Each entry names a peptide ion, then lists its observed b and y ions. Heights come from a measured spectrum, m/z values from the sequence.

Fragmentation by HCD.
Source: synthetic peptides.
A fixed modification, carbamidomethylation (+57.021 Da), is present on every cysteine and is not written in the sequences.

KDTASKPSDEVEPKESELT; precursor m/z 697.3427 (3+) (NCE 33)
120.066 = 999 <y1>
173.092 = 31 <b3(2+)>
233.150 = 343 <y2>
244.129 = 312 <b2>
345.177 = 109 <b3>
364.701 = 16 <b7(2+)>
402.211 = 47 <y7(2+)>
408.217 = 47 <b8(2+)>
416.214 = 156 <b4>
449.224 = 31 <y4>
465.730 = 187 <b9(2+)>
503.246 = 219 <b5>
530.251 = 250 <b10(2+)>
579.786 = 203 <b11(2+)>
580.788 = 31 <y10(2+)>
631.341 = 468 <b6>
644.307 = 531 <b12(2+)>
692.833 = 140 <b13(2+)>
706.362 = 47 <y6>
730.344 = 31 <y13(2+)>
756.881 = 62 <b14(2+)>
794.391 = 31 <y14(2+)>
803.415 = 500 <y7>
815.426 = 47 <b8>
821.402 = 109 <b15(2+)>
837.907 = 31 <y15(2+)>
864.918 = 78 <b16(2+)>
873.426 = 31 <y16(2+)>
923.949 = 47 <y17(2+)>
929.439 = 219 <b17(2+)>
930.453 = 140 <b9>
932.457 = 109 <y8>
981.463 = 78 <y18(2+)>
985.981 = 109 <b18(2+)>
1031.526 = 47 <y9>
1059.495 = 62 <b10>
1158.564 = 78 <b11>
1160.568 = 62 <y10>
1287.606 = 172 <b12>
1459.680 = 31 <y13>

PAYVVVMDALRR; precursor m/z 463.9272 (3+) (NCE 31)
169.097 = 362 <b2>
175.119 = 373 <y1>
258.174 = 187 <y4(2+)>
332.160 = 154 <b3>
381.208 = 55 <y6(2+)>
430.742 = 132 <y7(2+)>
431.229 = 88 <b4>
480.276 = 417 <y8(2+)>
515.341 = 88 <y4>
529.811 = 439 <y9(2+)>
611.342 = 999 <y10(2+)>
630.368 = 33 <y5>
646.861 = 911 <y11(2+)>
761.409 = 33 <y6>
860.477 = 33 <y7>
959.545 = 22 <y8>

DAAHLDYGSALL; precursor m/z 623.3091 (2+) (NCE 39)
132.102 = 310 <y1>
187.071 = 60 <b2>
245.186 = 310 <y2>
258.108 = 20 <b3>
312.143 = 20 <b6(2+)>
393.674 = 10 <b7(2+)>
395.167 = 999 <b4>
422.185 = 20 <b8(2+)>
465.701 = 20 <b9(2+)>
508.251 = 569 <b5>
623.278 = 779 <b6>
786.342 = 300 <b7>
843.363 = 270 <b8>
930.395 = 240 <b9>
1001.432 = 110 <b10>

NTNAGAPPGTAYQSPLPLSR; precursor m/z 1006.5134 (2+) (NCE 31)
175.119 = 20 <y1>
216.098 = 100 <b2>
262.151 = 20 <y2>
330.141 = 20 <b3>
401.178 = 40 <b4>
458.199 = 30 <b5>
472.288 = 110 <y4>
529.237 = 80 <b6>
682.425 = 60 <y6>
693.872 = 60 <y13(2+)>
742.399 = 999 <y14(2+)>
769.457 = 80 <y7>
897.515 = 50 <y8>
1060.579 = 50 <y9>
1131.616 = 40 <y10>
1232.663 = 20 <y11>
1289.685 = 40 <y12>
1386.738 = 140 <y13>
1483.790 = 529 <y14>
1554.828 = 20 <y15>
1611.849 = 60 <y16>

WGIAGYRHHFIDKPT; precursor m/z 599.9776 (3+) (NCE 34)
120.066 = 20 <y1>
217.118 = 999 <y2>
244.108 = 420 <b2>
345.213 = 130 <y3>
357.192 = 80 <b3>
428.229 = 10 <b4>
429.229 = 40 <y7(2+)>
460.240 = 60 <y4>
539.770 = 40 <b9(2+)>
573.324 = 30 <y5>
613.304 = 180 <b10(2+)>
669.846 = 70 <b11(2+)>
685.852 = 70 <y11(2+)>
720.393 = 50 <y6>
721.370 = 130 <y12(2+)>
727.360 = 80 <b12(2+)>
777.912 = 30 <y13(2+)>
791.407 = 30 <b13(2+)>
804.415 = 30 <b7>
806.423 = 170 <y14(2+)>
857.452 = 20 <y7>
941.474 = 60 <b8>
1078.533 = 30 <b9>
1225.601 = 70 <b10>
1338.685 = 20 <b11>

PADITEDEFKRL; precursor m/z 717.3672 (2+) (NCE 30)
169.097 = 260 <b2>
284.124 = 999 <b3>
288.203 = 120 <y2>
397.208 = 280 <b4>
416.298 = 60 <y3>
468.743 = 10 <y7(2+)>
498.256 = 80 <b5>
519.267 = 90 <y8(2+)>
563.366 = 120 <y4>
575.809 = 100 <y9(2+)>
627.298 = 30 <b6>
633.322 = 270 <y10(2+)>
651.820 = 160 <b11(2+)>
668.841 = 300 <y11(2+)>
692.409 = 180 <y5>
742.325 = 60 <b7>
807.436 = 240 <y6>
871.368 = 20 <b8>
936.479 = 350 <y7>
1037.526 = 899 <y8>
1146.531 = 20 <b10>
1150.610 = 200 <y9>
1265.637 = 360 <y10>
1336.674 = 180 <y11>

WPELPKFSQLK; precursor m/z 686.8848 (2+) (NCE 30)
147.113 = 160 <y1>
260.197 = 110 <y2>
284.139 = 160 <b2>
413.182 = 170 <b3>
424.255 = 70 <y7(2+)>
475.287 = 50 <y4>
480.797 = 70 <y8(2+)>
526.266 = 130 <b4>
545.319 = 80 <y9(2+)>
593.845 = 999 <y10(2+)>
622.356 = 80 <y5>
750.451 = 20 <y6>
847.504 = 709 <y7>
960.588 = 180 <y8>
985.514 = 10 <b8>
1089.630 = 210 <y9>
1113.573 = 50 <b9>
1186.683 = 230 <y10>
1226.657 = 60 <b10>